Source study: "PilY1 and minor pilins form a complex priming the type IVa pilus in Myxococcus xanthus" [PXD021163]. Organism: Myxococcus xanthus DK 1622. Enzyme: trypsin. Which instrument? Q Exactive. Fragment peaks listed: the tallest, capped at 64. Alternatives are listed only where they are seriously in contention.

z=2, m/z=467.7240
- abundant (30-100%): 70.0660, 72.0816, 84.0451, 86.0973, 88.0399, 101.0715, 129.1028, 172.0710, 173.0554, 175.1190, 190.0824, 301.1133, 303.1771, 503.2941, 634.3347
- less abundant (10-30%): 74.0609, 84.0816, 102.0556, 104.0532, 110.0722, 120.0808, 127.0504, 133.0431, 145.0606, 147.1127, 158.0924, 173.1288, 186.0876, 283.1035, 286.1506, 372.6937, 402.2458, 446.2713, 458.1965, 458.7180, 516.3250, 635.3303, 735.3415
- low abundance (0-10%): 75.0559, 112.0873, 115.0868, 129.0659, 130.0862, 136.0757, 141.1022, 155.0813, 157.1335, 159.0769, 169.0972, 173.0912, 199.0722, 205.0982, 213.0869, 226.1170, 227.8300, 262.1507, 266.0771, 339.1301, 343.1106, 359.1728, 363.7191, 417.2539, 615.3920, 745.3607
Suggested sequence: DGQMTVQR - 0.99
Chemical formula: C36H63N13O14S
Protein: Large ribosomal subunit protein uL6 (rplF, Q1D760)
Neutral mass: 933.433 Da
Order not fixed by the main ion series: D1-G2
Explained peaks:
Imm-V	72.0816
Imm-T	74.0609
Imm-Q-NH3	84.0451
a1	88.0399
Imm-Q	101.0715
Imm-M	104.0532
Imm-R-NH3	112.0873
a2	145.0606
y1-NH3	158.0924
b2	173.0554
y1	175.1190
int. GQ	186.0876
b3-H2O	283.1035
y2-NH3	286.1506
b3	301.1133
y2	303.1771
y6-H2O^2+	372.6937
y3	402.2458
prec-H2O^2+	458.7180
y4	503.2941
y5	634.3347
y6-NH3	745.3607